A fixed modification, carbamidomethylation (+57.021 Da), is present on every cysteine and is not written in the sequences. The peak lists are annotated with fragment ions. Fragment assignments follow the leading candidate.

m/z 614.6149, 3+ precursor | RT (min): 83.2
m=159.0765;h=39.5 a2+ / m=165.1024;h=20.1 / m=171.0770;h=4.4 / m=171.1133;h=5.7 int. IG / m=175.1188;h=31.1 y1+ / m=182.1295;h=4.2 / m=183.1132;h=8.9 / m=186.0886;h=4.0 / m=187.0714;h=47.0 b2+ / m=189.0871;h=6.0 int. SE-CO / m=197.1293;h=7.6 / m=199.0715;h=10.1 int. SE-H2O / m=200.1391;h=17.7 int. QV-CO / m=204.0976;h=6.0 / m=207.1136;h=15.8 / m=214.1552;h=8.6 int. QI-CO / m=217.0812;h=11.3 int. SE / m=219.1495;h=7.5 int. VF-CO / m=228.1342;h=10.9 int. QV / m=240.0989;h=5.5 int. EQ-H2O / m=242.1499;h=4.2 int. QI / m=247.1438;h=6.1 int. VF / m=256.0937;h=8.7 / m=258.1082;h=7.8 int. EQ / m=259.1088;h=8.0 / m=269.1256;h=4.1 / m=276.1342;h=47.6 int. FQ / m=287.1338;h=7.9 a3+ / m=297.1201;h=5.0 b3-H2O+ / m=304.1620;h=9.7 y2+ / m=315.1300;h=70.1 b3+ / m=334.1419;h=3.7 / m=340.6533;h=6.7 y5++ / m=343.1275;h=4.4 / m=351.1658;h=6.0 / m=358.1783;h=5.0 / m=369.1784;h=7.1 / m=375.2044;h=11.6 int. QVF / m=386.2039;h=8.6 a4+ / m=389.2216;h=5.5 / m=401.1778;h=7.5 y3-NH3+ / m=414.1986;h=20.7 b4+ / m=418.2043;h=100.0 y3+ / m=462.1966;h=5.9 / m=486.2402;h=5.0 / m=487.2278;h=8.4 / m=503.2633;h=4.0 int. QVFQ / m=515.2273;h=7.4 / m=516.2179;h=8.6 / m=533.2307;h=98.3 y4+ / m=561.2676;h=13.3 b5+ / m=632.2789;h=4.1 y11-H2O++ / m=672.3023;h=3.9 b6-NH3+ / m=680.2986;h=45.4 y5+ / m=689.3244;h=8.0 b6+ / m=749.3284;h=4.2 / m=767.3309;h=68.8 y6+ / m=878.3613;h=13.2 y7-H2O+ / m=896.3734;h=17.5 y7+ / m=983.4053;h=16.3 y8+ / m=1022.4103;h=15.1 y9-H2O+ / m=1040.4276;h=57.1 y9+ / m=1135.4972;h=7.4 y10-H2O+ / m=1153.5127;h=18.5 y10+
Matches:
1) GEQVFQIGSESFN(+0.98)NER - firm, 99%
Molecular formula: C78H116N22O30
Calculated monoisotopic mass: 1840.8228 Da
Error: +0.1 ppm
Intensity explained: 85%
Source protein: Periplasmic L-asparaginase II (ansB, Q1LN10)
Precursor neutral mass: 1840.823 Da
Residues whose order the peaks leave open: G1-E2

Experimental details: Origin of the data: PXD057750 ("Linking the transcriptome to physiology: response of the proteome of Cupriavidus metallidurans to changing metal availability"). Sampled organism(s): Cupriavidus metallidurans CH34. The peptides come from proteins digested with trypsin. The fragmentation method was HCD, and the measurements were made on Orbitrap Exploris 480.